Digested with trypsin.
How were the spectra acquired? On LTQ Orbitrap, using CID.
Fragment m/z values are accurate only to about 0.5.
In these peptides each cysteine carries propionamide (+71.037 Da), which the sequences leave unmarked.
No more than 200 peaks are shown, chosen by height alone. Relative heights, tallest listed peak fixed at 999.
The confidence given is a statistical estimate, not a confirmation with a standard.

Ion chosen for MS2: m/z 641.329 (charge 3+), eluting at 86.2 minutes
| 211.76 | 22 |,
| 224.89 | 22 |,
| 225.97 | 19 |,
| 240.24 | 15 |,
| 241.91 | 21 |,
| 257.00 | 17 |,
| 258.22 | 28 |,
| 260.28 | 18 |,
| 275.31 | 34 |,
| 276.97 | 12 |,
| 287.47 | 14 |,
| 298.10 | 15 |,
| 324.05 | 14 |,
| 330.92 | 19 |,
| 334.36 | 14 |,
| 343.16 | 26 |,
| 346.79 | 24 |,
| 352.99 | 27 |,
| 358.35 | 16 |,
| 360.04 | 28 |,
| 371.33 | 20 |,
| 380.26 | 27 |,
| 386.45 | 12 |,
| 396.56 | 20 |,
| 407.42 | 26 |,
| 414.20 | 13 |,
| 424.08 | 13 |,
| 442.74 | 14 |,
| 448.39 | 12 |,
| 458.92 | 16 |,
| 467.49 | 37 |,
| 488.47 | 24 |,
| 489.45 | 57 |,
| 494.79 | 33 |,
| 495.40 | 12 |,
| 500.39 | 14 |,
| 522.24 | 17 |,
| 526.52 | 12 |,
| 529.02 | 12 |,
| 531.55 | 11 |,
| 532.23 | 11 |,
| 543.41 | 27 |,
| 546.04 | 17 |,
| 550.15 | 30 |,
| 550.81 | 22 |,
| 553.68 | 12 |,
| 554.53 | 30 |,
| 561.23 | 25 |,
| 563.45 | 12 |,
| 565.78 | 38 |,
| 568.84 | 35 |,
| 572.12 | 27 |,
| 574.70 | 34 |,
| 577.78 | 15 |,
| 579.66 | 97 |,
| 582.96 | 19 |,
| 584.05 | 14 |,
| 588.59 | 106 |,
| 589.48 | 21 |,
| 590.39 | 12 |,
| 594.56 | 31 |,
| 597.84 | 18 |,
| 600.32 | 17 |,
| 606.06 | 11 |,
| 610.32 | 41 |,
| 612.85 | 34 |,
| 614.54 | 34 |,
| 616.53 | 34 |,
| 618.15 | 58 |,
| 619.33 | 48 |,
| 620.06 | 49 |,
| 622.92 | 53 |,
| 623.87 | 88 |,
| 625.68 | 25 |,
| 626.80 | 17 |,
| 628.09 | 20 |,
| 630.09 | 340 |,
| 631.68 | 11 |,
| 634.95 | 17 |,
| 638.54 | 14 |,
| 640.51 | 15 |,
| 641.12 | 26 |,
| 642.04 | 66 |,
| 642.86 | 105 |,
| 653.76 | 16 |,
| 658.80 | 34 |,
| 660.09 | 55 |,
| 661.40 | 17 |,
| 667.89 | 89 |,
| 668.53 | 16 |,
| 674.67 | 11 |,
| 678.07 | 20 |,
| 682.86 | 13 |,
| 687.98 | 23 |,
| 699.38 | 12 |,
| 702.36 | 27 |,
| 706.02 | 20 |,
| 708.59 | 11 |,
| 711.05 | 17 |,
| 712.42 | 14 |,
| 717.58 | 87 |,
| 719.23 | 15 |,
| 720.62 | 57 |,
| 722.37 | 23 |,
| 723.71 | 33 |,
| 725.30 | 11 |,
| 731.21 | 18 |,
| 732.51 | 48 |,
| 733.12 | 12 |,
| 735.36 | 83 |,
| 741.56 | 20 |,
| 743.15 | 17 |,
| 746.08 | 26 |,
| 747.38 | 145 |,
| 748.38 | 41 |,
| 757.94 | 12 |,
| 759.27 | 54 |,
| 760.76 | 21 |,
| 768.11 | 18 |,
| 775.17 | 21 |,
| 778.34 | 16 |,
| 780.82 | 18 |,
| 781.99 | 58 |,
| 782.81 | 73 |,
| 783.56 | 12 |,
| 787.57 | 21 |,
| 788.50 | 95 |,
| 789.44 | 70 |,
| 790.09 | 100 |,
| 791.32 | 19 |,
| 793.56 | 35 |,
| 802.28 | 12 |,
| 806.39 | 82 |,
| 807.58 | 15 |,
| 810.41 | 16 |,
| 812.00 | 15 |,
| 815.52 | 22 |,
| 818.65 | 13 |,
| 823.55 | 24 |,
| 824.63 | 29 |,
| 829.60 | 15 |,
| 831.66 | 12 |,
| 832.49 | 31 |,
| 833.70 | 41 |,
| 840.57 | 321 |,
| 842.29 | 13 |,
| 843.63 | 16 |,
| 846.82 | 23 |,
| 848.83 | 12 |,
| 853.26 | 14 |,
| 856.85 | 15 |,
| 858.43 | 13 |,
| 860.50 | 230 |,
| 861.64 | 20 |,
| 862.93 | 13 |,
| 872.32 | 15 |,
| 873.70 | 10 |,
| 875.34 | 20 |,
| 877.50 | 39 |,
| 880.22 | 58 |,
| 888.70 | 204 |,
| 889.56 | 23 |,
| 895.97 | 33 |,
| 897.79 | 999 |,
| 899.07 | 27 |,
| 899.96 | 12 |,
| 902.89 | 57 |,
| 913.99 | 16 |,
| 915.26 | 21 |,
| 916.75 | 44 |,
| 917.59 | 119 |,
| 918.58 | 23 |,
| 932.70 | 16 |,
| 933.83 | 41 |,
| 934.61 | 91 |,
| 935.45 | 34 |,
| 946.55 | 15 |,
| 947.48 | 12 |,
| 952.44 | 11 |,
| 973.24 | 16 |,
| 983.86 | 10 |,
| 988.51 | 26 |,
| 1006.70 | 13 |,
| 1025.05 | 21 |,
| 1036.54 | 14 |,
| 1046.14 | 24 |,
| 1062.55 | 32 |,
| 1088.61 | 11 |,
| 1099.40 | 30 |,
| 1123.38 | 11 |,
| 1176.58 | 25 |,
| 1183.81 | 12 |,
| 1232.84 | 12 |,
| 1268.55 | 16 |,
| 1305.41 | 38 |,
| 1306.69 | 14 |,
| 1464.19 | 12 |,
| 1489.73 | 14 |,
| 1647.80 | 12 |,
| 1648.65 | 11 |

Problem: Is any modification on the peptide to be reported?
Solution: None to report.

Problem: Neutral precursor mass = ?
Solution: That works out to 1920.965 Da: (m/z − 1.00728) × 3.

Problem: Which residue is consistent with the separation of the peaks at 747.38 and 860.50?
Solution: Spacing 113.12 -> leucine or isoleucine (L/I), residue mass 113.08.

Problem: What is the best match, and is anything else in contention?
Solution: KNDTEFAQKIEETLQK - 99%

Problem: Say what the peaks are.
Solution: 275.31 is y2, 489.45 is y4, 747.38 is y6, 860.50 is y7, 988.51 is y8, 494.79 is y8++, 667.89 is y11++, 732.51 is y12++, 840.57 is y14++, 897.79 is y15++, 735.36 is b6, 806.39 is b7, 934.61 is b8, 1062.55 is b9, 588.59 is b10++, 717.58 is b12++, 824.63 is b14++, 788.50 is b7-H2O, 579.66 is b10-H2O++ or b10-NH3++, 888.70 is b15++ or y15-H2O++, 748.38 is y6 isotope, 807.58 is b7 isotope, 861.64 is y7 isotope, 935.45 is b8 isotope

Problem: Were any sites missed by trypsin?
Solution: 2 (after K1 and K9).

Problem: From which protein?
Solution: Basic amino acid ABC transporter substrate-binding protein (CPZ25_003260, A0A4V1GLN2), residues 228 to 243.

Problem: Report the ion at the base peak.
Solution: The signal at m/z 897.79 is annotated y15++: the last 15 residues (NDTEFAQKIEETLQK), charge 2+.